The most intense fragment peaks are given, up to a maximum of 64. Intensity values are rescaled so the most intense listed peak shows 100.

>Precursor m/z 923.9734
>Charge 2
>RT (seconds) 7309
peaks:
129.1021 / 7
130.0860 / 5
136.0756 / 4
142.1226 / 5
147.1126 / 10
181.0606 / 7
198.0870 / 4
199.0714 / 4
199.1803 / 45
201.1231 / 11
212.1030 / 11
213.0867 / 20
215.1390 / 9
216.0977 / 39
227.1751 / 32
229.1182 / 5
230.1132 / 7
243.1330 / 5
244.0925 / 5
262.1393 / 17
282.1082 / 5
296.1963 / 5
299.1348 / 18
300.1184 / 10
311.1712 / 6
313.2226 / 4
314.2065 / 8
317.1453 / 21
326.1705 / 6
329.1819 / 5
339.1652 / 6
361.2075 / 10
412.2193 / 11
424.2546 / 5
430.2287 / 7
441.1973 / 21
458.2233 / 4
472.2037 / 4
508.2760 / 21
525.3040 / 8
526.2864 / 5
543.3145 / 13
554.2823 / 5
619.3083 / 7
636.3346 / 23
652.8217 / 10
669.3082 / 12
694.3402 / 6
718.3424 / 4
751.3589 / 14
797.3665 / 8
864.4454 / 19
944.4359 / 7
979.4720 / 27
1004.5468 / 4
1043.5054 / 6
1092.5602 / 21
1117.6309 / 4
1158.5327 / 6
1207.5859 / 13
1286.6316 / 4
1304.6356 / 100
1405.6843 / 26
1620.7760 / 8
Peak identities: 129.1021 y1-H2O | 130.0860 y1-NH3 | 147.1126 y1 | 198.0870 int SQ-H2O | 199.1803 a2 | 201.1231 int LS | 212.1030 int QT-H2O | 213.0867 int PD | 216.0977 int SQ | 227.1751 b2 | 229.1182 int DI | 230.1132 int QT | 244.0925 int DQ | 262.1393 y2 | 296.1963 b3-H2O | 299.1348 int SQT-H2O | 311.1712 int LSQ-H2O | 314.2065 b3 | 317.1453 int SQT | 326.1705 int PDI | 329.1819 int LSQ | 361.2075 y3 | 424.2546 b4-H2O | 430.2287 int LSQT | 441.1973 int PDID | 472.2037 int DLDQ | 508.2760 y4 | 525.3040 b5-H2O | 526.2864 b5-NH3 | 543.3145 b5 | 554.2823 int PDIDL | 619.3083 y5-NH3 | 636.3346 y5 | 652.8217 y11++ | 669.3082 int PDIDLD | 694.3402 y12-H2O++ | 751.3589 y6 | 864.4454 y7 | 979.4720 y8 | 1092.5602 y9 | 1207.5859 y10 | 1286.6316 y11-H2O | 1304.6356 y11 | 1405.6843 y12 | 1620.7760 y14
Leading candidate: LLSQTPDIDLDQFVDK - high
Backbone bonds with an ion: 14 of 15 | Source protein: Calnexin (canx, A0A8C4NQV1) | Taxon: Dicentrarchus labrax | Residues the ladder does not order: none

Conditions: The sample originates from Dicentrarchus labrax. Recorded for this sample: material: liver; time: 85 days of feeding. Proteolytic enzyme: trypsin. These spectra were measured on Q Exactive.